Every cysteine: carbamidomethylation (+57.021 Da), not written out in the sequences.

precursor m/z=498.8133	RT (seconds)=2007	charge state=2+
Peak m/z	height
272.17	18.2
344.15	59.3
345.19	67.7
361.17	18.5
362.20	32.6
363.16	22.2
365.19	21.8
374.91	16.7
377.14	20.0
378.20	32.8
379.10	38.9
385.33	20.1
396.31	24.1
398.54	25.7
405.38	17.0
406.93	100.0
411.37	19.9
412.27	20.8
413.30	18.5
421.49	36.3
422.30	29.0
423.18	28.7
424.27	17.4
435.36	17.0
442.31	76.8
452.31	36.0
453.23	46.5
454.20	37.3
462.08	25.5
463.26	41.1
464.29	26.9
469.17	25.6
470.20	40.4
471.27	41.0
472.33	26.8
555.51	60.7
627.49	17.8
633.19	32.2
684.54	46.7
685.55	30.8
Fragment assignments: 272.17 (y2); 385.33 (y3); 406.93 (y7 2+); 442.31 (y4); 555.51 (y5); 684.54 (y6)
Rank 1: ALKELGLPR
Assignment confidence: 0.99
Alternative assignments: none close
Theoretical neutral mass: 995.6128 Da
Bonds covered: 6 of 8
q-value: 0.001
Taxon: Trypanosoma cruzi

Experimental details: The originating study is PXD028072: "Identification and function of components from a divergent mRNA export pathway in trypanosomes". Species sampled: Trypanosoma cruzi Dm28c. Conditions of this sample: strain: Dm28c; genotype: wild type. Proteins were cut into peptides with trypsin. Spectra were acquired on LTQ Orbitrap XL ETD. Expect fragment mass errors of up to 0.5 m/z.